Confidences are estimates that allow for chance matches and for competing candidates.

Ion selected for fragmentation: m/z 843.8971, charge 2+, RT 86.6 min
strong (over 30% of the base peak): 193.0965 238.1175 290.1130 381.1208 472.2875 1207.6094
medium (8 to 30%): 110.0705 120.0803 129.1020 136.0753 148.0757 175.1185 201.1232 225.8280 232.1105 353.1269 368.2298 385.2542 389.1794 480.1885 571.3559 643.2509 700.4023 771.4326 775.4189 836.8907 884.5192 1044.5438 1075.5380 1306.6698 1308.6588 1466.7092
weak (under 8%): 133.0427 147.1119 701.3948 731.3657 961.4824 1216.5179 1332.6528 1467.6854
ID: [Carbamidomethyl]-YC[Carbamidomethyl]VYC[Carbamidomethyl]LAEVSPLR, strong, 90%
Theoretical neutral mass: 1685.7905 Da; Share of listed intensity explained: 64%; Observed mass: 1685.780 Da
Peaks accounted for: 193.0965 (a1+), 1207.6094 (y10+), 472.2875 (y4+), 381.1208 (b2+), 1306.6698 (y11+), 1044.5438 (y9+), 771.4326 (y7+), 480.1885 (b3+), 175.1185 (y1+), 136.0753 (Imm-Y), 884.5192 (y8+), 385.2542 (y3+), 571.3559 (y5+), 353.1269 (a2+), 700.4023 (y6+), 368.2298 (y3-NH3+), 1466.7092 (y12+), 643.2509 (b4+), 133.0427 (Imm-C(cam))

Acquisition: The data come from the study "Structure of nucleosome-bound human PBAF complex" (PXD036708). Sample organism: Homo sapiens. Structural study of the recombinant 13-subunit human PBAF chromatin remodeling complex bound to an in vitro acetylated nucleosome in the ADP-BeF3 state. Cross-linking mass spectrometry of the PBAF-nucleosome complex supported cryo-EM model building; the three runs are repeat injections of one cross-linked sample. PBAF (expressed in Expi293F cells) mixed 1:1 with acetylated nucleosome plus ADP-BeF3, cross-linked with DSS, acetone precipitated, reduced, alkylated, trypsin digested, C18 desalted; EASY-nLC, Q Exactive DDA, pLink2 analysis. Conditions of this sample: strain: Expi293F; material: purified recombinant PBAF complex bound to acetylated nucleosome; treatment: DSS cross-linking with ADP-BeF3. The proteins underwent trypsin digestion. Instrument and fragmentation method: Q Exactive, HCD.